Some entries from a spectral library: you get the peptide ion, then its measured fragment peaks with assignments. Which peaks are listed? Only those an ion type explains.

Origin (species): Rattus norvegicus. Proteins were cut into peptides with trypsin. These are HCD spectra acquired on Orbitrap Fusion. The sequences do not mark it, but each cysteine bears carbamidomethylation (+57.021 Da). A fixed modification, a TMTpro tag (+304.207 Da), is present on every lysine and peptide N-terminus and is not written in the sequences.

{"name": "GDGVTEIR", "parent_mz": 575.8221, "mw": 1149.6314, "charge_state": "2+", "mass": [157.108, 158.092, 175.119, 231.097, 258.145, 271.176, 288.203, 387.187, 417.245, 477.262, 501.266, 534.284, 605.357, 633.352, 656.371, 674.383, 716.389, 734.400, 835.448, 845.432, 863.442], "abundance": [3, 13, 58, 8, 3, 14, 100, 3, 3, 18, 4, 15, 10, 15, 3, 91, 10, 12, 4, 4, 13], "ion": ["y1-H2O", "y1-NH3", "y1", "internal-TE", "internal-GVT", "y2-NH3", "y2", "internal-GVTE", "y3", "b2", "y4-NH3", "b3", "a4", "b4", "y6-H2O", "y6", "b5-H2O", "b5", "a6", "b6-H2O", "b6"]}
Chance of being right: 99%

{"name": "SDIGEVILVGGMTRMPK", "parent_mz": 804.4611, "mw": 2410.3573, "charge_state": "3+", "mass": [305.214, 451.320, 507.273, 548.372, 806.421, 905.491, 1018.573, 1181.645, 1280.712, 1393.799], "abundance": [88, 100, 30, 37, 22, 16, 13, 21, 11, 11], "ion": ["cleaved tag", "y1", "b2", "y2", "b5", "b6", "b7", "y8", "y9", "y10"]}
Chance of being right: 99%